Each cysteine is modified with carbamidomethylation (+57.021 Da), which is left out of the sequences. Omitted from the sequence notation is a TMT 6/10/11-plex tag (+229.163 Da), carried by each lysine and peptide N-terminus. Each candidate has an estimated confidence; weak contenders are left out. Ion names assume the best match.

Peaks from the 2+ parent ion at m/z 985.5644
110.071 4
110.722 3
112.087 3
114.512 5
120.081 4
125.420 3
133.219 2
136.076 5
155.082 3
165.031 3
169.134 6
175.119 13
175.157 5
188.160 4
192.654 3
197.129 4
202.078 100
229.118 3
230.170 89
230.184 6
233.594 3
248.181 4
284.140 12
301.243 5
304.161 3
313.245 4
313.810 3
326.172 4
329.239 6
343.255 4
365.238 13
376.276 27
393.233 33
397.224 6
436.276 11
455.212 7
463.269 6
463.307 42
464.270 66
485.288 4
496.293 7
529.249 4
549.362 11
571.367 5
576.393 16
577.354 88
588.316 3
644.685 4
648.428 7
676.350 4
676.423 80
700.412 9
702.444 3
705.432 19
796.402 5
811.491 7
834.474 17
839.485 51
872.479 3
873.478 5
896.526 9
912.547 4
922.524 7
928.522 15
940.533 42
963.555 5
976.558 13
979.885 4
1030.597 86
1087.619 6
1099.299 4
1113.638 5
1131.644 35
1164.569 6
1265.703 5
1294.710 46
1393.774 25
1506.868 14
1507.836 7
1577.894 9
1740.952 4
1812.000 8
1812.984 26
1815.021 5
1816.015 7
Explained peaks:
230.17 tag ion
577.35 b3
1030.60 y7
676.42 b4
464.27 b2
839.49 b5
1294.71 y9
940.53 b6
463.31 y2
1131.64 y8
393.23 b1
376.28 y1
1393.77 y10
705.43 y4
834.47 y5
576.39 y3
1506.87 y11
365.24 a1
976.56 p-H2O++
436.28 a2
549.36 a3
1577.89 y12
648.43 a4
455.21 internal PVEE
811.49 a5
922.52 b6-H2O
1507.84 b11
169.13 internal PV-CO
1265.70 b9
136.08 Y immonium
1113.64 y8-H2O
326.17 internal PVE
197.13 internal PV
229.12 internal VE
Putative peptide: YALVYTPVEEISK - confident
Mods: only the fixed ones
Chemical formula: C87[13C]8H150N16[15N]2O26
Monoisotopic mass: 1969.1178 Da
Error: -1.8 ppm
Measured neutral mass: 1969.114 Da
Order taken from the database: P7-V8

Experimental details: The sample is from Chryseobacterium sp. P567. The sample: strain: WX1; material: cells; time: 24 h; medium: doxycycline degradation medium. Digestion enzyme: trypsin. Precursors were fragmented using HCD; instrument: Orbitrap Exploris 480.